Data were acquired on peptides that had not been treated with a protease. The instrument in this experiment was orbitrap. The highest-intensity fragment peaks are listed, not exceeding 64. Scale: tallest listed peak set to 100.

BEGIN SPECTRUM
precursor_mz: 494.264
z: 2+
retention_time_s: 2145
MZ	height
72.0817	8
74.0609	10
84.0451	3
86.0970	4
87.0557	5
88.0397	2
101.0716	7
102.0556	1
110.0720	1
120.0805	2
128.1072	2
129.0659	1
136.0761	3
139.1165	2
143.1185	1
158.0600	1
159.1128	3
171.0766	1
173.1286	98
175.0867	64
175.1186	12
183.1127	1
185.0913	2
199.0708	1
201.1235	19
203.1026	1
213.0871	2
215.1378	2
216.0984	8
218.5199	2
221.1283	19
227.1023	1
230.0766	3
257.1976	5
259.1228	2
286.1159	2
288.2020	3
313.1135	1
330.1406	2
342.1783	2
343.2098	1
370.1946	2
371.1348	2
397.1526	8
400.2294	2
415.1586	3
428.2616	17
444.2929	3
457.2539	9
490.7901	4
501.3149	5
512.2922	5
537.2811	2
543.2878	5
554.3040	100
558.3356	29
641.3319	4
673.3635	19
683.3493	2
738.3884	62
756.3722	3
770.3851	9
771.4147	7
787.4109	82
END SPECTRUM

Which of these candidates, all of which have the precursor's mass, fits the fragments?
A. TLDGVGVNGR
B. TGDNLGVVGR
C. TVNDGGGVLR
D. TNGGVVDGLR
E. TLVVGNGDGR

Candidate C.

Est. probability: 0.99
Annotated peaks:
ion	m/z
Imm-V	72.0817
a1	74.0609
Imm-L/I	86.0970
Imm-N	87.0557
Imm-D	88.0397
a2	173.1286
y1	175.1186
b2-H2O	183.1127
b2	201.1235
int ND	230.0766
y2	288.2020
y4	444.2929
y5	501.3149
y6	558.3356
y7	673.3635
y8-NH3	770.3851
y8	787.4109